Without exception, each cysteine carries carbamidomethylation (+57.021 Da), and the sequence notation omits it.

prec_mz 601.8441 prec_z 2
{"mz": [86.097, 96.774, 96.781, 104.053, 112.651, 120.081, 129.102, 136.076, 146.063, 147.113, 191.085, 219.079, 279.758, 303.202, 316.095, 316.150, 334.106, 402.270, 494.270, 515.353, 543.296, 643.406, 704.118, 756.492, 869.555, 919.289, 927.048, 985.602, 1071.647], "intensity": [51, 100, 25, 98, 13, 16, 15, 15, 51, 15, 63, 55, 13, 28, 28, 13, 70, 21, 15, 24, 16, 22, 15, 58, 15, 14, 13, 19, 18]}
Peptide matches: {"MSDLLQIVGVK": "99%"}
Molecular formula: C53H95N13O16S; Calculated monoisotopic mass: 1201.6740 Da; Intensity explained: 63%; Backbone bonds with an ion: 9 of 10; Source protein: Pyrophosphatase PpaX (ppaX, Q9JMQ2); Protein positions: 206-216; Order not shown by the fragments: G9-V10
Peak annotations: immonium L/I 86.097, immonium M 104.053, y1-H2O 129.102, y1 147.113, a2 191.085, b2 219.079, y3 303.202, b3-H2O 316.095, int SDL 316.150, b3 334.106, y4 402.270, y5 515.353, y6 643.406, y7 756.492, y10 1071.647

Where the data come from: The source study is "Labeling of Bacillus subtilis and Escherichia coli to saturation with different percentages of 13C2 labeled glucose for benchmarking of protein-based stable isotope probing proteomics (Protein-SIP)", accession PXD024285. Species in the dataset: Escherichia coli and Bacillus subtilis subsp. subtilis 6051-HGW. Experimental condition: strain: ATCC 6051; material: cells; medium: Bacillus minimal medium with glucose; treatment: glucose-2-13C labeling; dose: 0% 13C2 glucose (natural abundance). Proteins were cut into peptides with trypsin. Note that the data were acquired on Q Exactive Plus with HCD fragmentation.